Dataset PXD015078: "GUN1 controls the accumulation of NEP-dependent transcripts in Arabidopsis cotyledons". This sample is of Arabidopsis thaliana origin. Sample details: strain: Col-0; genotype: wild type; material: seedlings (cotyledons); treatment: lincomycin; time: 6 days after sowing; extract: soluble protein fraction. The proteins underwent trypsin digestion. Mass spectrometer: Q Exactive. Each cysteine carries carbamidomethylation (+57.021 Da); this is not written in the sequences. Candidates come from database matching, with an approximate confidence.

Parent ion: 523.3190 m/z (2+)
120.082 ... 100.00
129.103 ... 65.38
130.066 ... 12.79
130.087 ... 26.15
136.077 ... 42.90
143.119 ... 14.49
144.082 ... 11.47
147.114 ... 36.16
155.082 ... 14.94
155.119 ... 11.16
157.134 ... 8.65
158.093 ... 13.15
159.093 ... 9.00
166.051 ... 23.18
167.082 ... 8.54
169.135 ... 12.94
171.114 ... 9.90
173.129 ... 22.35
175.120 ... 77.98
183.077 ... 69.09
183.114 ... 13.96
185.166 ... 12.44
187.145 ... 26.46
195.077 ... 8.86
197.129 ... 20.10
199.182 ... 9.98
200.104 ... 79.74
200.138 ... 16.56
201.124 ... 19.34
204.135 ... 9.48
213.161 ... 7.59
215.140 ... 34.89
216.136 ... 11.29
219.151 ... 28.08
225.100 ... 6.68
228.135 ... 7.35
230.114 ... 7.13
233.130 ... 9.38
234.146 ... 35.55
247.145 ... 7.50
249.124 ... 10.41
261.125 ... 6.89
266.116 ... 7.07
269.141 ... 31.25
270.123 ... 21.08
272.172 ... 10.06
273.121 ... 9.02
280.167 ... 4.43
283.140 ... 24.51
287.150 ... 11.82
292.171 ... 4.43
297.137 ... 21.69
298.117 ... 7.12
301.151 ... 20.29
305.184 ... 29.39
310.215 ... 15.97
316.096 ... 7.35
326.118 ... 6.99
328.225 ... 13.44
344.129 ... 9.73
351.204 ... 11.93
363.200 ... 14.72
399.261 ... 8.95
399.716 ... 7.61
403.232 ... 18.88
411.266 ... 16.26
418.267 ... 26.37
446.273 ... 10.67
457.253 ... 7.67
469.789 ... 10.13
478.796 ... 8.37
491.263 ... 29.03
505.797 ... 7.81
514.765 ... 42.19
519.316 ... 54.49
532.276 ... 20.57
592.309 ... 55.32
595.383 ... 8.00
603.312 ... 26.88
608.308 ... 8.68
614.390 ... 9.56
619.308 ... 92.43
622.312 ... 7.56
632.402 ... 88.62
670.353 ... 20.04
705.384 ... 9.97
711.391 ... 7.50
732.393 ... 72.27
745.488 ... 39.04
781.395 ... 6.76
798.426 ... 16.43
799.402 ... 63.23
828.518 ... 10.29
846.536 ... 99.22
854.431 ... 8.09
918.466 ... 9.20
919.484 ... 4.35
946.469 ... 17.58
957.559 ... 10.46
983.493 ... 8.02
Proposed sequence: AQTILTLASK (0.99)
Theoretical neutral mass: 1044.6179 Da; Precursor mass error: +5.3 ppm; Matched intensity: 35%; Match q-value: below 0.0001
Annotated peaks:
846.536 → y8
632.402 → y6
200.104 → b2
183.077 → b2-NH3
129.103 → y1-H2O
519.316 → y5
745.488 → y7
147.114 → y1
234.146 → y2
305.184 → y3
418.267 → y4
130.087 → y1-NH3
283.140 → b3-H2O
301.151 → b3
310.215 → int TIL-H2O
328.225 → int TIL
216.136 → y2-H2O
957.559 → y9-NH3
828.518 → y8-H2O
614.390 → y6-H2O
399.261 → int LTLA
478.796 → y9-H2O 2+